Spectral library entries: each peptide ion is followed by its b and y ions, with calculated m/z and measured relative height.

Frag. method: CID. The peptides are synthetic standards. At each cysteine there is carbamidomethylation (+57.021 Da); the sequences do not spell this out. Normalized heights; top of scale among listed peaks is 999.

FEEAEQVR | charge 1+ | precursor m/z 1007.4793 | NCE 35
402.25 320 y3
406.16 50 b3
477.20 80 b4
531.29 50 y4
602.33 839 y5
606.24 40 b5
731.37 999 y6
734.30 130 b6
833.37 90 b7
860.41 50 y7

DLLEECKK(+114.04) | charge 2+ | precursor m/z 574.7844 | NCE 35
229.12 350 b2
261.16 40 y1
342.20 240 b3
389.25 120 y2
404.19 40 y5++
444.71 30 b7++
460.73 999 y6++
471.24 150 b4
517.27 599 y7++
549.28 450 y3
600.29 100 b5
678.32 659 y4
760.32 50 b6
807.37 849 y5
888.41 30 b7
920.45 280 y6

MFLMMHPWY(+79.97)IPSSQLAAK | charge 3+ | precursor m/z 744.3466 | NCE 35
279.12 60 b2
289.19 10 y3
392.20 70 b3
401.23 350 y8++
402.27 10 y4
444.70 20 b7++
457.77 10 y9++
523.24 30 b4
530.33 70 y5
537.74 30 b8++
579.28 40 y10++
617.36 100 y6
654.28 70 b5
659.25 599 b9++
672.32 50 y11++
704.39 170 y7
715.80 669 b10++
720.85 160 y12++
764.32 30 b11++
789.38 40 y13++
791.34 50 b6
801.45 999 y8
807.84 20 b12++
851.35 30 b13++
854.90 130 y14++
888.39 40 b7
914.53 50 y9
915.38 20 b14++
920.42 340 y15++
971.93 30 b15++
976.96 959 y16++
1007.44 60 b16++
1042.96 60 b17++
1050.50 210 y17++
1074.47 20 b8
1157.56 10 y10
1317.50 160 b9
1430.59 190 b10

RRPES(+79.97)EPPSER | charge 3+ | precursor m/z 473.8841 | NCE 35
175.12 10 y1
270.16 20 b4++
293.15 20 y5++
418.18 30 b6++
441.17 999 y7++
488.25 10 y4
585.30 90 y5
632.27 10 y10++
714.34 10 y6

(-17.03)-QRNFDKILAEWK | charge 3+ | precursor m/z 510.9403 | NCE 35
147.11 10 y1
268.14 40 b2
333.19 909 y2
380.22 80 y6++
382.18 90 b3
443.23 709 b7++
444.27 340 y7++
462.23 40 y3
499.77 210 b8++
501.78 80 y8++
529.25 160 b4
533.27 490 y4
535.29 50 b9++
599.81 559 b10++
632.34 20 y10++
644.28 629 b5
646.36 999 y5
692.85 80 b11++
759.44 270 y6
772.37 410 b6
885.46 40 b7
887.53 10 y7
998.54 10 b8
1069.58 10 b9

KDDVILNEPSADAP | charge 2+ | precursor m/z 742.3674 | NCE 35
244.13 20 b2
373.17 10 y4
458.22 80 b4
460.20 10 y5
512.77 10 b9++
556.29 40 b10++
557.26 490 y6
571.31 420 b5
591.80 20 b11++
649.32 170 b12++
684.39 350 b6
686.30 310 y7
798.44 250 b7
800.34 210 y8
913.43 340 y9
927.48 470 b8
1024.53 30 b9
1026.51 150 y10
1111.56 20 b10
1297.63 999 b12

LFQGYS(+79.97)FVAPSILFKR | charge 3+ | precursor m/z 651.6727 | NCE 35
261.16 500 b2
389.22 300 b3
430.77 375 y7++
446.24 75 b4
450.28 100 y3
466.29 625 y8++
515.82 250 y9++
563.37 125 y4
589.36 325 y10++
609.30 125 b5
672.86 175 y11++
676.45 50 y5
754.39 275 y12++
763.48 75 y6
782.90 999 y13++
846.93 250 y14++
860.54 300 y7
920.46 200 y15++
931.57 150 y8

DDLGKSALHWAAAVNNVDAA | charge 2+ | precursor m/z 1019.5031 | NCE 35
344.15 10 b3
401.17 20 b4
489.23 30 y5
529.26 40 b5
562.28 20 b10++
597.80 20 b11++
603.27 110 y6
616.29 50 b6
633.32 10 b12++
668.84 40 b13++
676.34 30 y13++
687.33 60 b7
702.34 80 y7
718.37 60 b14++
755.38 80 y15++
773.38 80 y8
775.39 100 b15++
800.41 160 b8
819.42 80 y16++
832.41 200 b16++
844.42 150 y9
847.93 80 y17++
881.95 440 b17++
904.48 440 y18++
915.45 130 y10
937.47 310 b9
939.46 999 b18++
961.99 280 y19++
974.98 829 b19++
1101.53 140 y11
1123.55 250 b10
1194.59 270 b11
1238.59 200 y12
1265.63 280 b12
1336.66 320 b13
1351.68 60 y13
1422.71 60 y14
1435.73 450 b14
1509.74 50 y15
1549.78 80 b15

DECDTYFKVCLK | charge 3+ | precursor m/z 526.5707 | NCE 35
245.08 90 b2
397.73 20 y6++
405.11 20 b3
479.26 20 y7++
519.30 20 y4
520.13 40 b4
530.21 10 b8++
587.30 120 y9++
659.76 10 b10++
667.32 999 y10++

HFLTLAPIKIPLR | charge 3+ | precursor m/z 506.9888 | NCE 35
175.12 70 y1
199.61 10 b3++
249.67 60 y4++
250.14 10 b4++
285.13 280 b2
288.20 20 y2
313.72 70 y5++
342.20 80 b6++
370.26 10 y6++
385.26 500 y3
390.72 40 b7++
398.22 50 b3
418.79 559 y7++
447.27 20 b8++
454.31 130 y8++
498.34 699 y4
499.27 140 b4
510.85 20 y9++
561.37 160 y10++
567.86 130 b10++
612.35 130 b5
616.38 10 b11++
617.92 999 y11++
626.43 330 y5
672.92 20 b12++
683.39 509 b6
691.45 769 y12++
739.52 80 y6
780.44 20 b7
836.57 200 y7
893.52 140 b8
907.61 20 y8
1021.62 20 b9

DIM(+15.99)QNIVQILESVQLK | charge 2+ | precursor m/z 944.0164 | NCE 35
376.15 107 b3
388.26 285 y3
487.32 143 y4
504.21 107 b4
529.32 71 y9++
574.36 464 y5
578.85 71 y10++
618.26 250 b5
635.39 107 y11++
692.41 143 y12++
703.40 642 y6
731.34 714 b6
756.44 214 y13++
816.48 892 y7
830.41 999 b7
886.50 71 y15++
929.57 214 y8
958.47 36 b8
1057.63 500 y9
1071.55 428 b9
1156.69 856 y10
1184.63 392 b10
1269.78 143 y11
1313.68 464 b11
1383.82 214 y12
1400.71 285 b12
1499.78 107 b13
1511.88 143 y13
1627.84 107 b14
1740.92 71 b15

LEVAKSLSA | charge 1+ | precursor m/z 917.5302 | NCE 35
342.20 150 b3
413.24 210 b4
505.30 190 y5
541.33 250 b5
576.34 210 y6
628.37 470 b6
675.40 210 y7
741.45 999 b7
828.48 909 b8